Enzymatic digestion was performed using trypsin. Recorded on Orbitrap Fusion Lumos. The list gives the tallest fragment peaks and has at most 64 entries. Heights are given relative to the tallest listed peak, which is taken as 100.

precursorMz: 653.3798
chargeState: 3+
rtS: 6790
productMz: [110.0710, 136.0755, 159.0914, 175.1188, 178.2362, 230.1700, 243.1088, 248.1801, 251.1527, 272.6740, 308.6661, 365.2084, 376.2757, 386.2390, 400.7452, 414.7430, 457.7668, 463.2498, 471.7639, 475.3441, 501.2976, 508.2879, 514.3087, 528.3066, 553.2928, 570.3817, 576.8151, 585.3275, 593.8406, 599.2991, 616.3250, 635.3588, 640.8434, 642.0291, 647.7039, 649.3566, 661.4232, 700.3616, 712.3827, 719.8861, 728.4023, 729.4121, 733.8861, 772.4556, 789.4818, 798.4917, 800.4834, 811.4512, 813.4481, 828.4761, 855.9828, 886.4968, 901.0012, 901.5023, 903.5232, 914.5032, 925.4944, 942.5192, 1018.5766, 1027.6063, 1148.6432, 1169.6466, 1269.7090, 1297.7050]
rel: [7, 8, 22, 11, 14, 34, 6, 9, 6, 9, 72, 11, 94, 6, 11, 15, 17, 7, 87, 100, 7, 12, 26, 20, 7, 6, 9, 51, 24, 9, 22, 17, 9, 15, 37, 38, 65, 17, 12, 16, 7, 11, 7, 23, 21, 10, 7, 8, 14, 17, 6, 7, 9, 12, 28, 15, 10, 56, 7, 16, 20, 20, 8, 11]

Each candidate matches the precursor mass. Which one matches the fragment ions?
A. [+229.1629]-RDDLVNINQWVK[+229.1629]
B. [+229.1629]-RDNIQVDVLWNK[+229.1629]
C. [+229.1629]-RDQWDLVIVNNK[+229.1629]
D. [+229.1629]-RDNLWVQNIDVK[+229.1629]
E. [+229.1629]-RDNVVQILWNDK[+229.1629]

A, namely [+229.1629]-RDDLVNINQWVK[+229.1629]. Looking at matched b and y ions, we get 20 for A, 7 for B, 4 for C, 6 for D and 4 for E.

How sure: 99%
Fragment annotation: 159.0914 is imm(W), 230.1700 is tag ion, 243.1088 is NQ internal, 251.1527 is b2^2, 308.6661 is b3^2, 365.2084 is b4^2, 376.2757 is y1, 414.7430 is b5^2, 463.2498 is b6-17^2, 471.7639 is b6^2, 475.3441 is y2, 501.2976 is b2, 528.3066 is b7^2, 576.8151 is b8-17^2, 585.3275 is b8^2, 599.2991 is b3-17, 616.3250 is b3, 640.8434 is b9-17^2, 647.7039 is precursor-17^3, 649.3566 is b9^2, 661.4232 is y3, 712.3827 is b4-17, 729.4121 is b4, 733.8861 is b10-17^2, 772.4556 is y4-17, 789.4818 is y4, 800.4834 is a5, 811.4512 is b5-17, 828.4761 is b5, 886.4968 is y5-17, 903.5232 is y5, 925.4944 is b6-17, 942.5192 is b6, 1169.6466 is b8, 1269.7090 is a9, 1297.7050 is b9